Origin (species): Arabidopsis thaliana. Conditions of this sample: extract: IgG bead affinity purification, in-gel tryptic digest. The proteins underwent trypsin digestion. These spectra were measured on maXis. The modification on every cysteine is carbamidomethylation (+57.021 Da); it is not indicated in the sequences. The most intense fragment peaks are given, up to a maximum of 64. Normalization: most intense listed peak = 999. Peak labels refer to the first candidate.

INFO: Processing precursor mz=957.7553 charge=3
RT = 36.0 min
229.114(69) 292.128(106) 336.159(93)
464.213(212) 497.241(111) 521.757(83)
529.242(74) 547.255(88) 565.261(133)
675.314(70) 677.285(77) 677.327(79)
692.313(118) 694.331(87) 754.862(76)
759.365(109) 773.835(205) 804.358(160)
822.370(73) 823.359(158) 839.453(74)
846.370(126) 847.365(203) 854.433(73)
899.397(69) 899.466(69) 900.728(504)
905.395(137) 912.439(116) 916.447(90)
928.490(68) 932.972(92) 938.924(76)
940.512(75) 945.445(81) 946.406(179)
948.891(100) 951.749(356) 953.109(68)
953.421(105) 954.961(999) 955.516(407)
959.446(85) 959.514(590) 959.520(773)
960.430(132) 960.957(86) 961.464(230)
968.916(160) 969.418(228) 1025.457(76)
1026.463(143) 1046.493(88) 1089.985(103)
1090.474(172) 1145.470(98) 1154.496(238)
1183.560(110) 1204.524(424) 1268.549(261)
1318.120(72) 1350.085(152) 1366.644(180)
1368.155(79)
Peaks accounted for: 336.16 [b3]; 464.21 [b4]; 497.24 [y8 2+]; 547.26 [b5-H2O]; 565.26 [b5]; 675.31 [b6-H2O]; 692.31 [y11 2+]; 759.37 [y6]; 773.84 [y12 2+]; 804.36 [b7-H2O]; 822.37 [b7]; 847.37 [y13 2+]; 951.75 [prec-H2O 3+]; 968.92 [y15 2+]; 969.42 [y15 2+ iso1]; 1025.46 [y16 2+]; 1046.49 [b9-H2O]; 1089.99 [y17 2+]; 1090.47 [y9-NH3]; 1145.47 [y18-NH3 2+]; 1204.52 [y19 2+]; 1268.55 [y20 2+]; 1350.09 [y21 2+]
ID: TAYQTQELENFYM(ox)ENPHPTEEQR - almost certain
Chemical formula: C123H179N33O45S
Calculated mass: 2870.2454 Da
Observed mass: 2870.244 Da